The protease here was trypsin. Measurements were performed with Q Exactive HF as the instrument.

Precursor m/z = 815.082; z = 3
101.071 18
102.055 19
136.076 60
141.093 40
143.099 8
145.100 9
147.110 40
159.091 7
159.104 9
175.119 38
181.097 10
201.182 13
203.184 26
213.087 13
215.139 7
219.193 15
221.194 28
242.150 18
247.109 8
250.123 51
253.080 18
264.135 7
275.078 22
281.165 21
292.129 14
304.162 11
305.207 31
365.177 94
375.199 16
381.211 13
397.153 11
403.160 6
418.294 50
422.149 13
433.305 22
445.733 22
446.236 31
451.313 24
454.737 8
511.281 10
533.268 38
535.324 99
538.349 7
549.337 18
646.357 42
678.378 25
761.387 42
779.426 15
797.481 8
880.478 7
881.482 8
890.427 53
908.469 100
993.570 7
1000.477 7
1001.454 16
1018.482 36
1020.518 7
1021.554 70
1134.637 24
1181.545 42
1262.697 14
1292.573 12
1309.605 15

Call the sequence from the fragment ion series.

The precursor sits at m/z 815.082 with charge 3+, so the neutral mass is 2442.224 Da.

y fragments, read from the C-terminus, starting with one water and one proton (19.018):
y1 175.119: +156.101 = R
y2 304.162: +129.043 = E
y3 375.199: +71.037 = A
y4 446.236: +71.037 = A
y5 533.268: +87.032 = S
y6 646.357: +113.089 = L/I
y7 761.387: +115.030 = D
y8 890.427: +129.040 = E
y9 1018.482: +128.055 = Q
y10 1181.545: +163.063 = Y
y11 1309.605: +128.060 = Q
The gap from the last y ion to the whole peptide (MH+) is 1133.63, which corresponds to residues not identified by this step

b ions read from the N-terminal end; the starting point is a proton (1.007):
b1 418.294: +417.287 = L/I with the terminal +304.21
b2 549.337: +131.043 = M
b3 678.378: +129.041 = E
b4 779.426: +101.048 = T
b5 908.469: +129.043 = E
b6 1021.554: +113.085 = L/I
b7 1134.637: +113.083 = L/I
b8 1262.697: +128.060 = Q

Matched to [iTRAQ8plex]-IMETELLQYQEDLSAAER, 2442.226 Da calc. These steps cannot tell L from I.

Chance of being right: 99%
Ions assigned: {"immonium Q": 101.07, "immonium E": 102.06, "immonium Y": 136.08, "y1+": 175.12, "LQ internal": 242.15, "QY-CO internal": 264.14, "QY internal": 292.13, "y2+": 304.16, "y3+": 375.20, "b1+": 418.29, "y4+": 446.24, "y5+": 533.27, "b2+": 549.34, "y6+": 646.36, "b3+": 678.38, "y7+": 761.39, "b4+": 779.43, "a5+": 880.48, "y8+": 890.43, "b5+": 908.47, "y9-H2O+": 1000.48, "y9-NH3+": 1001.45, "y9+": 1018.48, "b6+": 1021.55, "b7+": 1134.64, "y10+": 1181.55, "b8+": 1262.70, "y11-NH3+": 1292.57, "y11+": 1309.61}